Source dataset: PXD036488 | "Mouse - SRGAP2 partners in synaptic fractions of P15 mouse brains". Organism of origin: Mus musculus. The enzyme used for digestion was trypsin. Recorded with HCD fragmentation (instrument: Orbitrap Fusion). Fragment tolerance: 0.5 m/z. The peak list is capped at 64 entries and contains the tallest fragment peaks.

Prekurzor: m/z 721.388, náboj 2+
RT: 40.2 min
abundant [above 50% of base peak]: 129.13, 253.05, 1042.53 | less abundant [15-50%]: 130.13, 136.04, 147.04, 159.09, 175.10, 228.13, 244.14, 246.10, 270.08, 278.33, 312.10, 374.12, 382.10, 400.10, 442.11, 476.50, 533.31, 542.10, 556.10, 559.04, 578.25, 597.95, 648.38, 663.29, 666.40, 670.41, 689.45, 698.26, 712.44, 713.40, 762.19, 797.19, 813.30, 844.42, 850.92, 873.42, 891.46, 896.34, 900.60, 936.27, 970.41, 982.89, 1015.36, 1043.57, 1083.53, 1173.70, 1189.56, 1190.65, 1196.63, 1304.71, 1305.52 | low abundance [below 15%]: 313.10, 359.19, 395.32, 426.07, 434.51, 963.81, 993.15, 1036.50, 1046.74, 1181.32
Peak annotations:
y1-H2O 129.13
y1 147.04
y2-H2O 228.13
y2 246.10
b2 253.05
y3 359.19
b3-H2O 382.10
b3 400.10
b12^2 648.38
y6 670.41
precursor-H2O^2 712.44
y8 844.42
b9 970.41
y10 1042.53
y10 iso1 1043.57
b10 1083.53
y11 1189.56
y11 iso1 1190.65
b11 1196.63
y12 1304.71
y12 iso1 1305.52
Interpretation: HDFPTSSPTLLVK, very high
Mods: none
Elemental formula: C66H104N16O20
Explained intensity: 45%
Stretches of unproven order: P4-T5, P8-T9